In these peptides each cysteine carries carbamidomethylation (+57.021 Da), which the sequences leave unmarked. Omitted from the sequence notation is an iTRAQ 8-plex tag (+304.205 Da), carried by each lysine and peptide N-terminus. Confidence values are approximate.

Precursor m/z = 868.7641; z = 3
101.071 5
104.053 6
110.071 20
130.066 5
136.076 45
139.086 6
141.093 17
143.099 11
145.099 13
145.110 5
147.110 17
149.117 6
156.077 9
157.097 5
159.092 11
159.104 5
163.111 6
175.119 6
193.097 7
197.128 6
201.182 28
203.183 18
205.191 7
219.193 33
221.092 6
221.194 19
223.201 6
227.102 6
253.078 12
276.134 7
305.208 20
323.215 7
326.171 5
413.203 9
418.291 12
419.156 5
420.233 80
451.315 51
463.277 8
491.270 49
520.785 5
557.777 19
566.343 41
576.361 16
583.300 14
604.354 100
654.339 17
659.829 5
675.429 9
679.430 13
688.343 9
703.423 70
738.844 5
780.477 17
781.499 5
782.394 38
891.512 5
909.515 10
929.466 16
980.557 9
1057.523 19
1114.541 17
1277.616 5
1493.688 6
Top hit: DYAQFQGYTDMAETIDK
Estimated probability: 0.99
Chemical formula: C101[13C]14H174N26[15N]2O38S; Calculated mass: 2603.2675 Da; Precursor error: +1.1 ppm; Backbone bonds with an ion: 15 of 16; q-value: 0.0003; Protein match: Putative ketohexokinase-like isoform X2 (C7M84_009800, A0A423UAB8); Neutral mass: 2603.270 Da
Ions assigned:
  101.071 imm. Q
  104.053 imm. M
  136.076 imm. Y
  419.156 TDMA internal
  420.233 b1
  451.315 y1
  566.343 y2
  583.300 b2
  654.339 b3
  679.430 y3
  780.477 y4
  782.394 b4
  891.512 y5-H2O
  909.515 y5
  929.466 b5
  980.557 y6
  1057.523 b6
  1114.541 b7
  1277.616 b8
  1493.688 b10

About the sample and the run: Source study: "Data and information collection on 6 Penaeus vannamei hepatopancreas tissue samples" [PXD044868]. The sample was sourced from Penaeus vannamei. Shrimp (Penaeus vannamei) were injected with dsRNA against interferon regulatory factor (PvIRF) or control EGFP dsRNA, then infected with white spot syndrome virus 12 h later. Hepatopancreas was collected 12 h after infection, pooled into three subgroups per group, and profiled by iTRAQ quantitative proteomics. Recorded for this sample: material: hepatopancreas; treatment: white spot syndrome virus infection; time: 12 h post infection. Proteins were cut into peptides with trypsin. The instrument was Q Exactive HF.